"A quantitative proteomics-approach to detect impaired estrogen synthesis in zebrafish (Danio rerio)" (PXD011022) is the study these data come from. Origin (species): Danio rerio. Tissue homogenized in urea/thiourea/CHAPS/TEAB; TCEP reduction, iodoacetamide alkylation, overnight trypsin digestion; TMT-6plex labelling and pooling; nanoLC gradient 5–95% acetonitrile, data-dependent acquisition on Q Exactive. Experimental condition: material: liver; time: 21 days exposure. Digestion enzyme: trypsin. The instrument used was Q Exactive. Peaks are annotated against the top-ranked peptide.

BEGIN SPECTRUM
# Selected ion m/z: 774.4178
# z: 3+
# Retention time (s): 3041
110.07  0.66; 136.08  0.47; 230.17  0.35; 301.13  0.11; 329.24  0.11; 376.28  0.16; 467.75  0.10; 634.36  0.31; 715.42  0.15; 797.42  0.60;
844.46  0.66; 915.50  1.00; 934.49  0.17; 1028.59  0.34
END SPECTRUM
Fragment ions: 376.28 y1; 634.36 y3; 797.42 y4; 934.49 y5; 467.75 y5++; 329.24 b1; 715.42 b5; 844.46 b6; 915.50 b7; 1028.59 b8; 301.13 int. HY; 110.07 immonium H; 136.08 immonium Y; 230.17 whole tag
Best hit: (+229.16)-VLGSEEALYPVHYEEK(+229.16) (0.99)
PTMs: a TMT 6/10/11-plex tag on the N-terminus and a TMT 6/10/11-plex tag on K16 | Formula: C101[13C]8H167N21[15N]2O32 | Error: -1.8 ppm | Intensity explained: 100% | Residues whose order the peaks leave open: L2-E5, Y9-V11